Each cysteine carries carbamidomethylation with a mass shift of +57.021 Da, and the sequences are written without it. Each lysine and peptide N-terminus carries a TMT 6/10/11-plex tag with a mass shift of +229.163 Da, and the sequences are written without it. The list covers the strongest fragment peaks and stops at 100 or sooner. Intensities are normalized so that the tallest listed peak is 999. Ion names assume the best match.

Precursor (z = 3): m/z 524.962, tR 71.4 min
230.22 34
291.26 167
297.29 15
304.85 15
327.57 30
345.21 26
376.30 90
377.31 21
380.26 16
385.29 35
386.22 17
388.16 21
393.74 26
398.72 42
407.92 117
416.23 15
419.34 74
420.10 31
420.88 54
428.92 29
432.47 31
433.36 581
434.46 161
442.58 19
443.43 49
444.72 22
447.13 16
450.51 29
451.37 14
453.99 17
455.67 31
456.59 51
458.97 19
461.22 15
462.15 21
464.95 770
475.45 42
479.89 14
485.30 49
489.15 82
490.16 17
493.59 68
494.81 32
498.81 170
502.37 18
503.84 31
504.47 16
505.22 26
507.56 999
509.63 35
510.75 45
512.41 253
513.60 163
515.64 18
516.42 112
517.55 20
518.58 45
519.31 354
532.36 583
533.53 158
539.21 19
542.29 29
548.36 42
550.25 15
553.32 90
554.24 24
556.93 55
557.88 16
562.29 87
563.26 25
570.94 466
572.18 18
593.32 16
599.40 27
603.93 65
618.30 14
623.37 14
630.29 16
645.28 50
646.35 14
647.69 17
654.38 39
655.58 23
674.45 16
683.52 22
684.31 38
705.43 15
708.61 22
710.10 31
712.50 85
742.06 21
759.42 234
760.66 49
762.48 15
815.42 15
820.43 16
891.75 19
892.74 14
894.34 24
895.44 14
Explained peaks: 376.30 = y1+ +K, 433.36 = y2+ +G, 532.36 = y3+ +V, 759.42 = y5+ +NI, 510.75 = y7++ +TC, 553.32 = b2+ +WH, 654.38 = b3+ +T, 407.92 = b4++ +C, 464.95 = b5++ +N, 570.94 = b7++ +IV, 599.40 = b8++ +G, 512.41 = b6-H2O++, 562.29 = b7-NH3++ or b7-H2O++, 519.31 = precursor-H2O+++, 377.31 = y1+ isotope, 434.46 = y2+ isotope, 533.53 = y3+ isotope, 554.24 = b2+ isotope
Best hit: WHTCNIVGK
Probability correct: 99%
PTMs: only the fixed ones
Formula: C65[13C]8H115N17[15N]2O17S
Monoisotopic mass: 1571.8648 Da
Share of listed intensity explained: 52%
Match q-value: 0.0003
Organism: Paratrimastix pyriformis
Order not shown by the fragments: W1-H2

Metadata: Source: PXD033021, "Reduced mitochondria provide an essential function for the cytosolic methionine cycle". Species sampled: Paratrimastix pyriformis. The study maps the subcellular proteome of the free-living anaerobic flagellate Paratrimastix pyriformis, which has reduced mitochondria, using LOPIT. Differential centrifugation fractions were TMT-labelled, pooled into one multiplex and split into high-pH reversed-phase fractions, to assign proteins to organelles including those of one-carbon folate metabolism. Protease: trypsin. Mass spectrometer Orbitrap Fusion, fragmentation CID. Expect fragment mass errors of up to 0.5 m/z.